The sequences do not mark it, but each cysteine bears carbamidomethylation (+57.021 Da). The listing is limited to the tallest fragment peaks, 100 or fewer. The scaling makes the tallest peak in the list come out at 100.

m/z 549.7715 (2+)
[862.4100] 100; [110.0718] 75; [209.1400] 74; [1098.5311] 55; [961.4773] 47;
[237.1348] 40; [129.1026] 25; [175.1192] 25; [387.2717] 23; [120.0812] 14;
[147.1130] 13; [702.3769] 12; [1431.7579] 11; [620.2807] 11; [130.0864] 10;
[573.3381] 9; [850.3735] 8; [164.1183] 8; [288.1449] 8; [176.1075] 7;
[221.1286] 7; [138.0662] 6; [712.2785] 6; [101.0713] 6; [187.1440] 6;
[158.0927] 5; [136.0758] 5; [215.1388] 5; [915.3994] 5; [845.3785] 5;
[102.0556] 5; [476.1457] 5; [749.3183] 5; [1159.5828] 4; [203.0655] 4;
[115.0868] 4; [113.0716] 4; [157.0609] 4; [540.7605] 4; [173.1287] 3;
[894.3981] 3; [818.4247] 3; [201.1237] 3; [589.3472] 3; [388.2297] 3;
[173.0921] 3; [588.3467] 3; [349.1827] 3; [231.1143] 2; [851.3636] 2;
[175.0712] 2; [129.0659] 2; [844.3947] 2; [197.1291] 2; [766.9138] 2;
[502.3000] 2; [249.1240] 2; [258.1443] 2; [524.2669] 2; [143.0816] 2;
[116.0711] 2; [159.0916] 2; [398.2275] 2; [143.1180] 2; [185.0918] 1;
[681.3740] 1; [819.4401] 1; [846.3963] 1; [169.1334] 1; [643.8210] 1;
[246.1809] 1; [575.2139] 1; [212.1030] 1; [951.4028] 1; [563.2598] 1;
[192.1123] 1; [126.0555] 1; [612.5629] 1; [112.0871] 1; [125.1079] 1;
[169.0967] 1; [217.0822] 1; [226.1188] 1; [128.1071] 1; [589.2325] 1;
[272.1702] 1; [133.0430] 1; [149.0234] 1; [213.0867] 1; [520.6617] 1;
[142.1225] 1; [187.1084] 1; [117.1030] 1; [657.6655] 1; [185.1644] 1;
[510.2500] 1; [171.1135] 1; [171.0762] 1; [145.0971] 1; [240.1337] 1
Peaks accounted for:
862.41,y7
110.07,imm. H
209.14,a2
1098.53,prec
961.48,y8
237.13,b2
175.12,y1
387.27,y3
702.38,y6
573.34,y5
712.28,b6
158.09,y1-NH3
845.38,y7-NH3
102.06,imm. E
476.15,CEAD internal
844.39,y7-H2O
502.30,y4
112.09,imm. R-NH3
133.04,imm. C(cam)
Top candidate: HVCEADIVR
Estimated probability: 99%
Mods: only the fixed ones; Calculated mass: 1097.5288 Da; Explained intensity: 64%; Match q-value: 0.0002; Neutral mass: 1097.528 Da; Residues whose order the peaks leave open: I7-V8

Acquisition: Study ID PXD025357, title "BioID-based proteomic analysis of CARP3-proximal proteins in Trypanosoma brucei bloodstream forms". This sample is of Trypanosoma brucei origin. BioID streptavidin enrichment; short SDS-PAGE single band, reduction, alkylation, in-gel trypsin digest; nanoLC C18 108 min gradient on Q Exactive, positive mode, top-12 data-dependent HCD. Recorded for this sample: material: cells; time: bloodstream form. Digested with trypsin. Note that the instrument was Q Exactive. Fragment m/z values are singly charged equivalents where a charge could be assigned, and as recorded otherwise.